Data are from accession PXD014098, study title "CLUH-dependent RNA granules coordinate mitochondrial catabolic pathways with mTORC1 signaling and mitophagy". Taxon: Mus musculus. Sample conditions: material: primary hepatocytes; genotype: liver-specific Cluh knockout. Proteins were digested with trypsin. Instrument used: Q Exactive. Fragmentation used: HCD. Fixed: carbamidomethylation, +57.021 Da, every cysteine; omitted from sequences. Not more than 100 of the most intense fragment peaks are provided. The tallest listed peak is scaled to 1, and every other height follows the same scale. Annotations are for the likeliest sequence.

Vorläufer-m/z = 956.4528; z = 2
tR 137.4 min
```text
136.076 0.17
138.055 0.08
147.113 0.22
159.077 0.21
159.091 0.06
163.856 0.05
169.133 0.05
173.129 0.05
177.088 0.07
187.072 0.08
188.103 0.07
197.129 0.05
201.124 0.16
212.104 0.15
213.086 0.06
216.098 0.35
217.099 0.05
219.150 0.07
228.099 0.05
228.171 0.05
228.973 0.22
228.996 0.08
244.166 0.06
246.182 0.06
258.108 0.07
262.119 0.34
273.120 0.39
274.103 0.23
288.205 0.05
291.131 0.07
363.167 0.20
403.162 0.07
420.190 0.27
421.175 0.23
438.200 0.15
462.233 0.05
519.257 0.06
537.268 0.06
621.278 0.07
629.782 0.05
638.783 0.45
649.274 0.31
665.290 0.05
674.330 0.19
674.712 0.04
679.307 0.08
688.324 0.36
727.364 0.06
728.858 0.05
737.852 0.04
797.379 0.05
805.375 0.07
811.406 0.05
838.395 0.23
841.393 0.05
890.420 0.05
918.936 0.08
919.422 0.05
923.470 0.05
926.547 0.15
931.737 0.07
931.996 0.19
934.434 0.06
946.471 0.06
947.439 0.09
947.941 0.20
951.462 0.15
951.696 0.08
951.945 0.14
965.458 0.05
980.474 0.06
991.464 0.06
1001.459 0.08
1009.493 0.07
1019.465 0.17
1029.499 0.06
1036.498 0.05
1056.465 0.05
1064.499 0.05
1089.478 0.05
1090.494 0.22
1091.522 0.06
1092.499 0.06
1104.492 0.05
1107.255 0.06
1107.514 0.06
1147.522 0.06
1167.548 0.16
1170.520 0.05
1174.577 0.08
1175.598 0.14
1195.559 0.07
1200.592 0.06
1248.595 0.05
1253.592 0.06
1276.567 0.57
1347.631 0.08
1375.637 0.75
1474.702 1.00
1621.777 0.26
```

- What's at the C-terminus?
  Glycine, G.

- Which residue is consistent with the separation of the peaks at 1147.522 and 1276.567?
  The two peaks differ by 129.045; this matches glutamate (E), residue mass 129.043.

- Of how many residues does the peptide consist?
  Residue count: 19.

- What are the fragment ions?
  y2+ +TG (177.088); y3+ +N (291.131); y4+ +F (438.200); y5+ +V (537.268); b6+ (649.274); b10+ (1019.465); b11+ +A (1090.494); b12+ +G (1147.522); b13+ +E (1276.567); b13++ (638.783); b14+ +V (1375.637); b14++ (688.324); b15+ +V (1474.702); b15++ (737.852); b16+ +F (1621.777); b18++ +NT (918.936); y2-H2O+ (159.077); y3-H2O+ (273.120); y3-NH3+ (274.103); y4-H2O+ (420.190); y4-NH3+ (421.175); y5-H2O+ (519.257); y8-NH3+ (805.375); y18-NH3++ (919.422); b10-H2O+ (1001.459); b13-H2O++ (629.782); b14-H2O++ (679.307); b15-H2O++ (728.858); a6+ (621.278); a10+ (991.464); a14+ (1347.631); precursor-H2O++ (947.439); precursor-NH3++ (947.941); internal GE (187.072); internal NT-CO (188.103); internal NT (216.098); internal AGE (258.108); internal FN (262.119); internal FNT (363.167); internal VFNT (462.233); Y immonium (136.076)

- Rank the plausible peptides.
  #1 GYSFGHPSSVAGEVVFNTG: very strong, 99%

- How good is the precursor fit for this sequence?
  m/z (calc) = 956.4472; error = +5.8 ppm.

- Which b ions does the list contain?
  b6, b10, b11, b12, b13, b14, b15, b16 and b18.